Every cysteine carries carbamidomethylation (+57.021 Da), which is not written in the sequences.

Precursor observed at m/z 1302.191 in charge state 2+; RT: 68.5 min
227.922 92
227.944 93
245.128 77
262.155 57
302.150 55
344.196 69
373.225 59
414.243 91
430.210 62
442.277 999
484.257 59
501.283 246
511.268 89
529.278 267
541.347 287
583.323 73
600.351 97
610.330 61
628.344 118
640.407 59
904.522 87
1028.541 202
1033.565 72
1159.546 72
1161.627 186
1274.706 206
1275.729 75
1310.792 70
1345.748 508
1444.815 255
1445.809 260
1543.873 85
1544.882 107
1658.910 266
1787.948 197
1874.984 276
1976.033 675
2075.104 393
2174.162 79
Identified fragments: y4 = 442.277, y5 = 541.347, y6 = 640.407, y8 = 904.522, y9 = 1033.565, y10 = 1161.627, y11 = 1274.706, y12 = 1345.748, y13 = 1444.815, y14 = 1543.873, y15 = 1658.910, y16 = 1787.948, y17 = 1874.984, y18 = 1976.033, y19 = 2075.104, y20 = 2174.162, b5 = 430.210, b6 = 529.278, b7 = 628.344, b6-H2O = 511.268, b7-H2O = 610.330, a6 = 501.283, a7 = 600.351, PF internal = 245.128, GPF internal = 302.150, PFV internal = 344.196, y13 13C = 1445.809, y14 13C = 1544.882
Top hit: GAGPFVVTSEDVVALQETYVVPGLR, probability 0.99
Modifications: none
Elemental formula: C118H187N29O37
Explained intensity: 87%
Backbone bonds with an ion: 16 of 24
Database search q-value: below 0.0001
Protein: Lipoprotein (MXAN_0822, Q1DE38)
Species: Myxococcus xanthus
Precursor neutral mass: 2602.367 Da
Order not fixed by the main ion series: G1-F5, T18-Y19, P22-R25

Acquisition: The analysed material came from Myxococcus xanthus DK 1622. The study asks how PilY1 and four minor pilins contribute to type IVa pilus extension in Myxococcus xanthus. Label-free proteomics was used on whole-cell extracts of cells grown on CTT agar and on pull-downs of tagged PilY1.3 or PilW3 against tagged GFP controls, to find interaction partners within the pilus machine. Sample conditions: strain: DK1622 derivative. The proteins underwent trypsin digestion. The data come from Q Exactive.